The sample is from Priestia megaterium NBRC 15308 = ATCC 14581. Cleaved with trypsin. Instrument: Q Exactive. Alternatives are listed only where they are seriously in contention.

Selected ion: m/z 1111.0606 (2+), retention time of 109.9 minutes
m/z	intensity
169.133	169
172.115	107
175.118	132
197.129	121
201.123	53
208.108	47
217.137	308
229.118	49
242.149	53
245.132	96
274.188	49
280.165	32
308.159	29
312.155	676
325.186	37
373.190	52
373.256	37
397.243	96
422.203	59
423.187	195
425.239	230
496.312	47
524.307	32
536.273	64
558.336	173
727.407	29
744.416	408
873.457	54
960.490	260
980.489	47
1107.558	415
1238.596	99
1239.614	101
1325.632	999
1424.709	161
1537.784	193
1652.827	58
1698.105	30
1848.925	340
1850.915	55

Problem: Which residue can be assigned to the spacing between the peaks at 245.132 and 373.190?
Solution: The spacing of 128.058 matches glutamine (Q), whose residue mass is 128.059.

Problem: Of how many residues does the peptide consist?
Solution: It contains 19 residues.

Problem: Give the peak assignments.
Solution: 169.133: internal-PV-CO, 175.118: y_1, 197.129: internal-PV, 201.123: internal-DL-CO, 217.137: a_2, 229.118: internal-DL, 242.149: internal-LQ, 245.132: b_2, 274.188: y_2, 312.155: internal-PVD, 325.186: internal-QPV, 373.190: b_3, 373.256: y_3, 425.239: internal-PVDL, 524.307: internal-PVDLV, 558.336: y_5, 744.416: y_6, 873.457: y_7, 960.490: y_8, 980.489: y_17-NH3^2+, 1107.558: y_9, 1238.596: y_10, 1325.632: y_11, 1424.709: y_12, 1537.784: y_13, 1848.925: y_16

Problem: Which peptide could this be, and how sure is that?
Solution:
* MLQPVDLVSMFSEWGQVVR - 0.99

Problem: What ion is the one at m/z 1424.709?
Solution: The ion at m/z 1424.709 is y_12, corresponding to the last 12 residues (VSMFSEWGQVVR), charge 1+.